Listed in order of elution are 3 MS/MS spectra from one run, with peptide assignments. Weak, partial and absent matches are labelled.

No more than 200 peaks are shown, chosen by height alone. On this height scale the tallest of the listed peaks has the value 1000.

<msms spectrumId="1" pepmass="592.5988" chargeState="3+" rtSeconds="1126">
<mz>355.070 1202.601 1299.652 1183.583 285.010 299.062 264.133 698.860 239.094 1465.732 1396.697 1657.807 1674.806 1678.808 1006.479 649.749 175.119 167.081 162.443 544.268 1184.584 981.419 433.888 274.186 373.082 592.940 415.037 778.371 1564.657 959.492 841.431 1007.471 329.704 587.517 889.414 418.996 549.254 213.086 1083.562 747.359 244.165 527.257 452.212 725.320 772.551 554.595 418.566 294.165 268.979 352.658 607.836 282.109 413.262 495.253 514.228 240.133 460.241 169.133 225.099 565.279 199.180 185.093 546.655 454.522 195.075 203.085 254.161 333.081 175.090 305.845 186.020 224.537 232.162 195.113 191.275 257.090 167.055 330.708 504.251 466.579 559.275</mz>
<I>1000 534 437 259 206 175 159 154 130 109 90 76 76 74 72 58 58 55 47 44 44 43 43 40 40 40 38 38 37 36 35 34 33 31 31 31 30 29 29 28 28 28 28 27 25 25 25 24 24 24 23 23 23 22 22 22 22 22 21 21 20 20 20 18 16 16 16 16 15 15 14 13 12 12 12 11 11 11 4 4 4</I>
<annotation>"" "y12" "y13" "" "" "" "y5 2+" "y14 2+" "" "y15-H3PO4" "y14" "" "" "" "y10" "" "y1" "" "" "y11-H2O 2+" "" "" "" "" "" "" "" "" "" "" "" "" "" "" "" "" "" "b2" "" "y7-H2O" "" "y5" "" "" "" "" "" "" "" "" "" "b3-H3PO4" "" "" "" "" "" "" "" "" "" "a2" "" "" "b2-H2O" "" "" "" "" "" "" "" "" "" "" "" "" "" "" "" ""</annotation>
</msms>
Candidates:
1) DPS(ph)PPPVGPSHTHSGAR (prob. 80%)
2) anything else (prob. 20%)

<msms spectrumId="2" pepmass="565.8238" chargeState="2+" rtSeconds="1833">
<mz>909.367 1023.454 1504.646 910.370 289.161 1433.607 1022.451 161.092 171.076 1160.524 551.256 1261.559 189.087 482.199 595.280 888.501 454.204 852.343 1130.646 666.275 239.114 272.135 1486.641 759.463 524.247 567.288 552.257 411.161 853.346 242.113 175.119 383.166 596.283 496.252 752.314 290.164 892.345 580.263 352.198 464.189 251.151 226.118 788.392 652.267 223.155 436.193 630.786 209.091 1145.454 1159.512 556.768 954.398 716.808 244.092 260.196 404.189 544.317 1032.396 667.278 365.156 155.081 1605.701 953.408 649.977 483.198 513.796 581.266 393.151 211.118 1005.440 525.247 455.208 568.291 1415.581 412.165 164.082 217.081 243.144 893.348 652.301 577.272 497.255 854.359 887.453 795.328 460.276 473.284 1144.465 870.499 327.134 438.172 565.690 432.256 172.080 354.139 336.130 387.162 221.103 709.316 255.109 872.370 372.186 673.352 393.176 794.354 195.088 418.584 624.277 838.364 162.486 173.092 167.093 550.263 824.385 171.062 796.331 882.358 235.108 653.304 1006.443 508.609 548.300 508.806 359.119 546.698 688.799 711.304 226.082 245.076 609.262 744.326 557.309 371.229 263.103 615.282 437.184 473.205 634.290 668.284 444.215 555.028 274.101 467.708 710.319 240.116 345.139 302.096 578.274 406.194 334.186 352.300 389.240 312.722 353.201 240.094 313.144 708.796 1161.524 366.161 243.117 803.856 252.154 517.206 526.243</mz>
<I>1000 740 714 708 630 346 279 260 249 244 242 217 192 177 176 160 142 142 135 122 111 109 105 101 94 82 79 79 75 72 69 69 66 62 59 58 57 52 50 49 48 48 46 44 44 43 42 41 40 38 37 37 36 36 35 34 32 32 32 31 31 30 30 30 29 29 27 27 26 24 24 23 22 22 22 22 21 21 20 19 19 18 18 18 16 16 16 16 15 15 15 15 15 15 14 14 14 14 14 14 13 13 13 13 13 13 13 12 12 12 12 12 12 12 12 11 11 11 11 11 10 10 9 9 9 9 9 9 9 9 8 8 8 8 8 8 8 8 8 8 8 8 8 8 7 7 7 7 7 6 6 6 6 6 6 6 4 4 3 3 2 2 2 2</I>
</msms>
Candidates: none found

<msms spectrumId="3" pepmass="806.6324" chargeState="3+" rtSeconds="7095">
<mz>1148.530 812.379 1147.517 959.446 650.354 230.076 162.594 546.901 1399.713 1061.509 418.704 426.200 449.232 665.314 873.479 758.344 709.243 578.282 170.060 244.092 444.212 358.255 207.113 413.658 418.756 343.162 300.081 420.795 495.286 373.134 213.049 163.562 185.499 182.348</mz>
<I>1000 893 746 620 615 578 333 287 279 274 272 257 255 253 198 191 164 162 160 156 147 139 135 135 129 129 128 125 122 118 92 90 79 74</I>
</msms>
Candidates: no confident match
Several fragments fit a peptide of similar m/z: DDSFSTFFSETGSGK [z=2] - 449.232 y5, 578.282 y6, 665.314 y7, 812.379 y8, 959.446 y9

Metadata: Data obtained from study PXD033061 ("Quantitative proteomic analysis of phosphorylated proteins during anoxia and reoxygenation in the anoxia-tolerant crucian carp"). Sample species: Carassius carassius. The peptides result from digestion with trypsin. Acquisition instrument: Q Exactive.